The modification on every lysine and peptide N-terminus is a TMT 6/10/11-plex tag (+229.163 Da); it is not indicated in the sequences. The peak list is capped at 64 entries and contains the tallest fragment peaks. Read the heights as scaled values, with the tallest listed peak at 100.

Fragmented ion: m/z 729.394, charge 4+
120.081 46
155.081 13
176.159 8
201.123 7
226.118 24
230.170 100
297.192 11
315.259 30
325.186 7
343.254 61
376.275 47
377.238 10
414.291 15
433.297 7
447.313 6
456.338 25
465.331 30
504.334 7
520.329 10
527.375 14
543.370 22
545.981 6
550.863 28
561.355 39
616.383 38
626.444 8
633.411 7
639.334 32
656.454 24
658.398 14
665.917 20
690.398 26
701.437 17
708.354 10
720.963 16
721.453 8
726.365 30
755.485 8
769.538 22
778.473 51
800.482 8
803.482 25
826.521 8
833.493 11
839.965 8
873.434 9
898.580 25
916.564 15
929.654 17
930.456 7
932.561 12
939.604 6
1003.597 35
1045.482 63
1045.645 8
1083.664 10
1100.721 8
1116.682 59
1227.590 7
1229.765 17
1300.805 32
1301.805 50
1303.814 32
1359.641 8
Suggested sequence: FFDSFGDLSNPGAVMGNPKVK
Conf.: high, 99%
Modified residues: only the fixed ones; Chemical formula: C125[13C]12H211N28[15N]3O36S; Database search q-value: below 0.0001; Protein: Hemoglobin subunit beta (HBB, P02062); Residues: 41-61; Neutral mass: 2913.547 Da; Order taken from the database: F2-D3, L8-N10, P11-G12, G16-N17, P18-V20
Ion assignments: 230.170 -> tag ion; 1045.482 -> b7+; 778.473 -> y11++; 376.275 -> y1+; 120.081 -> immonium F; 616.383 -> y7++; 639.334 -> b3+; 465.331 -> y4++; 726.365 -> b4+; 550.863 -> y6++; 226.118 -> internal PGA; 665.917 -> y8++; 929.654 -> y4+; 701.437 -> y9++; 708.354 -> b4-H2O+; 377.238 -> b1+; 873.434 -> b5+; 1100.721 -> y6+; 1359.641 -> b10+; 1227.590 -> b9-H2O+; 325.186 -> internal PGAV; 930.456 -> b6+
Looks chimeric with: ILSLLEGQK, 2+, precursor 729.96. Ions: 456.338 -> b2+; 504.334 -> y2+; 543.370 -> b3+; 561.355 -> y3+; 656.454 -> b4+; 690.398 -> y4+; 769.538 -> b5+; 803.482 -> y5+; 898.580 -> b6+; 916.564 -> y6+; 1003.597 -> y7+; 1083.664 -> b8+; 1116.682 -> y8+

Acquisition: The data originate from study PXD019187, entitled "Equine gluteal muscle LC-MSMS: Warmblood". Source species: Equus caballus. Experimental condition: strain: Warmblood; material: gluteus medius muscle; mixed groups: myofibrillar myopathy and control horses in one TMT10 set; extract: RIPA buffer protein extract, tryptic peptides. Proteins were subjected to digestion with trypsin. Measured on Q Exactive HF.